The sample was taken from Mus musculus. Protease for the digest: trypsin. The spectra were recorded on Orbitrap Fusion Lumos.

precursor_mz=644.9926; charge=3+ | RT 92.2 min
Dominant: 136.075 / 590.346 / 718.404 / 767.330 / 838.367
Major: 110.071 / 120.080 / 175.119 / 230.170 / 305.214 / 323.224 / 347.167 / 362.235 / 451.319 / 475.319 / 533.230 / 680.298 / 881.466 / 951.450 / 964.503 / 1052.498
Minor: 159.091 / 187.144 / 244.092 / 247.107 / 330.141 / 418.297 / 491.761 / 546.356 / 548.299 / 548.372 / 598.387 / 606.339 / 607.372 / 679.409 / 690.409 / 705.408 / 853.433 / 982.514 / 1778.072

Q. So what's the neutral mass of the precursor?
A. 1931.956 Da, calculated as (m/z − 1.00728) × 3.

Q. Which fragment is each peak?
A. 175.12: y1 +R, 347.17: y3 +GD, 533.23: y5 +GE, 680.30: y6 +F, 767.33: y7 +S, 838.37: y8 +A, 951.45: y9 +L, 1052.50: y10 +T, 362.24: b1 +[TMTpro]-G, 475.32: b2 +L, 590.35: b3 +D, 718.40: b4 +Q, 881.47: b5 +Y, 982.51: b6 +T, 330.14: y3-NH3, 964.50: b6-H2O, 690.41: a4, 244.09: int DQ, 120.08: Imm-F, 136.08: Imm-Y, 305.21: tag ion

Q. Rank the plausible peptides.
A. [TMTpro]-GLDQYTLASFGEGDR (confident)